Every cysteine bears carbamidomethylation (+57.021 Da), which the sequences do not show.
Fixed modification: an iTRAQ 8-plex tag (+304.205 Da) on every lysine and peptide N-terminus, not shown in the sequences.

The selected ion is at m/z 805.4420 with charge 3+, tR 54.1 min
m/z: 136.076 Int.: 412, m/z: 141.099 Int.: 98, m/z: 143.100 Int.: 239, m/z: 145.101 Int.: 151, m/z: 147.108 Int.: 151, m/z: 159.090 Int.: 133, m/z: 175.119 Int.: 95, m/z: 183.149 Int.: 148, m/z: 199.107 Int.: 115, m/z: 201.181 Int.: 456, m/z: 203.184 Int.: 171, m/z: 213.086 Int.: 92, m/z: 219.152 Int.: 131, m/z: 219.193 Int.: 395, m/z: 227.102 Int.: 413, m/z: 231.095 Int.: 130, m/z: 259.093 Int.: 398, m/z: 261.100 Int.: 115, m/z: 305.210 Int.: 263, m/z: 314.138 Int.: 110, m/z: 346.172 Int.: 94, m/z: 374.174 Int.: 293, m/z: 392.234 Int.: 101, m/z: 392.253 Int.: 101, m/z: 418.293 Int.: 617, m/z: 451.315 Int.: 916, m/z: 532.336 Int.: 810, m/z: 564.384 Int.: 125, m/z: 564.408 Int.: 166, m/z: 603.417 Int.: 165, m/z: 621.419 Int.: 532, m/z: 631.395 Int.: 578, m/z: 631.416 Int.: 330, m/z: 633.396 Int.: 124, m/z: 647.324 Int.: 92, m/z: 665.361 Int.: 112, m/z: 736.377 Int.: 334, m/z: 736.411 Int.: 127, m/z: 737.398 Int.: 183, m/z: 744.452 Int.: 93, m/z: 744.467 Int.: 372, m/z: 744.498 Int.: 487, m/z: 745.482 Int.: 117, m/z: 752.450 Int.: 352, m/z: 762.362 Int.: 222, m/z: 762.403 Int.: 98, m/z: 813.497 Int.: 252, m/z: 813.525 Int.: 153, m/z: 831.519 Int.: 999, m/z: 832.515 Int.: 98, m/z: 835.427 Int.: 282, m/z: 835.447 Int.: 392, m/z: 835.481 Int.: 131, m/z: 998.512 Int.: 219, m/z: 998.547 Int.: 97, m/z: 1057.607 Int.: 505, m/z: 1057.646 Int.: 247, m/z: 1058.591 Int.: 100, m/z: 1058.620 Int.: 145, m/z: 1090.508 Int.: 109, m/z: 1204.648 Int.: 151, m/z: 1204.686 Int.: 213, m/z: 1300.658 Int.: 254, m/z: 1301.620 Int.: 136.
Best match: INVLSPEFVETEMGLK (prob. 0.99)
PTMs: only the fixed ones | Molecular formula: C95[13C]14H180N24[15N]2O32S | Precursor mass error: -14.3 ppm | Matched intensity: 42% | Bond coverage: 11 of 15 | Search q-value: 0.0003 | Measured neutral mass: 2413.304 Da | Stretches of unproven order: P6-E7, V9-E12
What each peak is: cleaved tag 305.21 | b(1) 418.29 | y(1) 451.32 | b(2) 532.34 | y(2) 564.41 | a(3) 603.42 | y(3) 621.42 | b(3) 631.42 | b(4) 744.50 | y(4) 752.45 | b(5)-H2O 813.53 | b(5) 831.52 | b(5) iso1 832.52 | b(7) 1057.61 | b(7) iso1 1058.62 | b(8) 1204.69

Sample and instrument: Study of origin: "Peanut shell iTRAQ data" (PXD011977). The analysed material came from Arachis hypogaea. Recorded for this sample: run type: fraction series; material: shell; extract: high-pH reversed-phase peptide fraction; itraq channels: mixed treatment conditions. Protease: trypsin. The instrument used was TripleTOF 5600.